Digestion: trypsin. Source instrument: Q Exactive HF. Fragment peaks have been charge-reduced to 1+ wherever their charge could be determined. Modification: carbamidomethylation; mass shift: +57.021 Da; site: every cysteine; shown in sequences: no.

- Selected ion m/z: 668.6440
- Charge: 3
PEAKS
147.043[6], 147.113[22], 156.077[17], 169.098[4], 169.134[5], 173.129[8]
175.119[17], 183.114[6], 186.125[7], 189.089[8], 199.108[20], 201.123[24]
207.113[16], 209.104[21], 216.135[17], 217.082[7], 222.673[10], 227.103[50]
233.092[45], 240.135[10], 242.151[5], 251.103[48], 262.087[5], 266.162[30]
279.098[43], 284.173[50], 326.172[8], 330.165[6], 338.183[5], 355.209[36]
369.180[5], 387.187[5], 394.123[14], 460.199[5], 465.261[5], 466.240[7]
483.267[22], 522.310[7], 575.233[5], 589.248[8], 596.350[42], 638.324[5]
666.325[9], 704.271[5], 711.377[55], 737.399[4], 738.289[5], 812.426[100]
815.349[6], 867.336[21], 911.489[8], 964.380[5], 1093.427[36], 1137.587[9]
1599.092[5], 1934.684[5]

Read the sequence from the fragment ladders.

The precursor at m/z 668.6440, charge 3+, has a neutral mass of 2002.910 Da.

y series (read from the C-terminus; start 19.018, water plus a proton):
y1 147.113: +128.095 = K
y2 284.173: +137.060 = H
y3 355.209: +71.036 = A
y4 483.267: +128.058 = Q
y5 596.350: +113.083 = L/I
y6 711.377: +115.027 = D
y7 812.426: +101.049 = T
y8 911.489: +99.063 = V
y10 1137.587: +226.098 = maybe E + P; order not shown
Delta (MH+ - last y): 866.33 = an unread stretch

b series, read from the N-terminus, beginning at a proton (1.007):
b2 279.098: +278.091 = maybe D + Y, or F + M, or M + M(+15.99); order not shown
b3 394.123: +115.025 = D
b? 738.289: +344.166 = an unread stretch
b? 867.336: +129.047 = E
b? 964.380: +97.044 = P
b? 1093.427: +129.047 = E

What the steps support is <278.091>D<344.166>EPEVTDLQAHK; they leave the rest open. L is written for L/I.

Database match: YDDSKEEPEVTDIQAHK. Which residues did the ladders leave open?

YD accounts for the 278.091 gap (calc. 278.090).
SKE accounts for the 344.166 gap (calc. 344.170).
Its calculated mass is 2002.912 Da, and the precursor gives 2002.910.

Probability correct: 99%
Explained peaks: 147.113: y1, 173.129: VT-28 internal, 183.114: VT-18 internal, 189.089: TD-28 internal, 199.108: EP-28 internal, 201.123: VT internal, 209.104: AH internal, 216.135: SK internal, 217.082: TD internal, 227.103: EP internal, 242.151: IQ internal, 251.103: a2, 266.162: y2-18, 279.098: b2, 284.173: y2, 326.172: PEV internal, 330.165: EVT internal, 338.183: y3-17, 355.209: y3, 369.180: KEE-18 internal, 387.187: KEE internal, 394.123: b3, 466.240: y4-17, 483.267: y4, 596.350: y5, 711.377: y6, 738.289: b6, 812.426: y7, 867.336: b7, 911.489: y8, 964.380: b8, 1093.427: b9, 1137.587: y10